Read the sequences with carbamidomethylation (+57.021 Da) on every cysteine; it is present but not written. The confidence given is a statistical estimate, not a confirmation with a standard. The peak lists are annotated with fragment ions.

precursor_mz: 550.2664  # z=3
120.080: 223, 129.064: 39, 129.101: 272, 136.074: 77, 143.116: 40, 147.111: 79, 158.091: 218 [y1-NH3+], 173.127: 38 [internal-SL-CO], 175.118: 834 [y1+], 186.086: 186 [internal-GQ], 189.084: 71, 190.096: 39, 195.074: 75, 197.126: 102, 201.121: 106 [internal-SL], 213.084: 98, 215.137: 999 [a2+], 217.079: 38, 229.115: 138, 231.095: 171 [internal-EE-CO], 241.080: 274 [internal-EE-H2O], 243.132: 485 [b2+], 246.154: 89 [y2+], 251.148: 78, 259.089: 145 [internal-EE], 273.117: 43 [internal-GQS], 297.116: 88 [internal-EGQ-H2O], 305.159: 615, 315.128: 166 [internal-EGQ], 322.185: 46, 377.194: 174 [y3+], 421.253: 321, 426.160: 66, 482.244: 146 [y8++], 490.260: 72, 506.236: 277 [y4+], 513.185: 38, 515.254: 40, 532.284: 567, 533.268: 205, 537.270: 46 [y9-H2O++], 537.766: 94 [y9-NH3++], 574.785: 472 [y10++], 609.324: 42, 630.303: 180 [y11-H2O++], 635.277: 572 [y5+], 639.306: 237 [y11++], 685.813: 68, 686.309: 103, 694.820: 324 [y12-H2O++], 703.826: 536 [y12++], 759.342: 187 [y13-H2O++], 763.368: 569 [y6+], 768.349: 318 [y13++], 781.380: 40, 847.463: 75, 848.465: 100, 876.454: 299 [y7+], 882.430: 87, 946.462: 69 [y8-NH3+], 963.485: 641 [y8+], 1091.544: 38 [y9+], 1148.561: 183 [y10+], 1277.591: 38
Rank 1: LEEEGQSLKEEMAR
Reliability: high
Chemical formula: C67H113N19O27S
Theoretical neutral mass: 1647.7774 Da
Precursor error: -0.0 ppm
Intensity explained: 70%
Residues whose order the peaks leave open: none

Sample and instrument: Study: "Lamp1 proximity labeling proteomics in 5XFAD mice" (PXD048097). The sample material stems from Mus musculus. Experimental condition: treatment: proximity labeling with Lamp1 bait. Digestion protease: trypsin. Note that the data were acquired on Q Exactive with HCD fragmentation.